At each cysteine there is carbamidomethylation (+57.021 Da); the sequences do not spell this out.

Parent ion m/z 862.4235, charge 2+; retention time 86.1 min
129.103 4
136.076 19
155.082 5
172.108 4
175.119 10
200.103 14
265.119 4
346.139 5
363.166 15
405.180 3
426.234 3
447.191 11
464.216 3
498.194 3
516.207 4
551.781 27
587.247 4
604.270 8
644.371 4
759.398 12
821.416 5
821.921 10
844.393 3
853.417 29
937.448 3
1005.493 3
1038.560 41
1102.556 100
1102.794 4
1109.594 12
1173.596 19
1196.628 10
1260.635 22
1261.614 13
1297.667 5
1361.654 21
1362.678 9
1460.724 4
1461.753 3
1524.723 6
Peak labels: y1 +R 175.119, y5 644.371, y6 +D 759.398, y8 +M[+15.9949]V 1005.493, y9 +P 1102.556, y9^2 551.781, y10 +A 1173.596, y11 +S 1260.635, y12 +T 1361.654, y13 +Y 1524.723, b2 +QA 200.103, b3 +Y 363.166, b4 +T 464.216, y9-CH4SO 1038.560, y10-CH4SO 1109.594, y11-CH4SO 1196.628, y12-CH4SO 1297.667, b3-NH3 346.139, b4-NH3 447.191, b6-H2O 604.270, a2 172.108, precursor-H2O^2 853.417, internal YT 265.119, imm(Y) 136.076
Hits:
1. QAYTSAPM[+15.9949]VDNELLR | confident
Mods: oxidation on M8
Elemental formula: C73H118N20O26S
Mass error: +4.5 ppm
Explained intensity: 83%
Source protein: Zinc finger CCCH domain-containing protein 13 (ZC3H13, Q5T200)
Species: Homo sapiens
Neutral mass: 1722.832 Da
Residues whose order the peaks leave open: Q1-A2, M8-V9, N11-L14

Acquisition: The sample derives from Homo sapiens. Recorded for this sample: strain: HEK293T; material: cells. Digestion protease: trypsin. Peptide fragmentation: HCD.